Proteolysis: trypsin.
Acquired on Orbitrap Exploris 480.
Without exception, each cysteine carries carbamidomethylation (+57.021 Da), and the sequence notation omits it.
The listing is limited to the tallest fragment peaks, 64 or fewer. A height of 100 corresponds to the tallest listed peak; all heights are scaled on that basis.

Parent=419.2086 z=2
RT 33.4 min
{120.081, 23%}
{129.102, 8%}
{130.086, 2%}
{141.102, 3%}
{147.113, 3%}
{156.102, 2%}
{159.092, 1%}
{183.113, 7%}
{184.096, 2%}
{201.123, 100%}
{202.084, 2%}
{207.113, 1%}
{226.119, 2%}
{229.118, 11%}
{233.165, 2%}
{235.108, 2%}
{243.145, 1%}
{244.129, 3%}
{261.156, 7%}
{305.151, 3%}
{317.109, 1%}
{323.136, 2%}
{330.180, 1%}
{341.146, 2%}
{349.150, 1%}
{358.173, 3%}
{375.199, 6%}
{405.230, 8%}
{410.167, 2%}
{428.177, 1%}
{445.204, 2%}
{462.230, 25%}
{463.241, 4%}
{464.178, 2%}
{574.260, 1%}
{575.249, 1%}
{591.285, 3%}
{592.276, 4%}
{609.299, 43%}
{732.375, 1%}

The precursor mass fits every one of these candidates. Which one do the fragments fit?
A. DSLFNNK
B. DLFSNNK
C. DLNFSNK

B fits best. Number of matched b and y ions: 3 for A, 7 for B and 5 for C.

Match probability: 0.99
Peak labels:
201.123	a2
609.299	y5
462.230	y4
120.081	imm F
229.118	b2
129.102	y1-H2O
261.156	y2
375.199	y3
592.276	y5-NH3
591.285	y5-H2O
147.113	y1
244.129	y2-NH3
358.173	b3-H2O
305.151	y5++
445.204	b4-H2O
202.084	internal-SN
235.108	internal-FS
130.086	y1-NH3
207.113	internal-FS-CO
243.145	y2-H2O
349.150	internal-FSN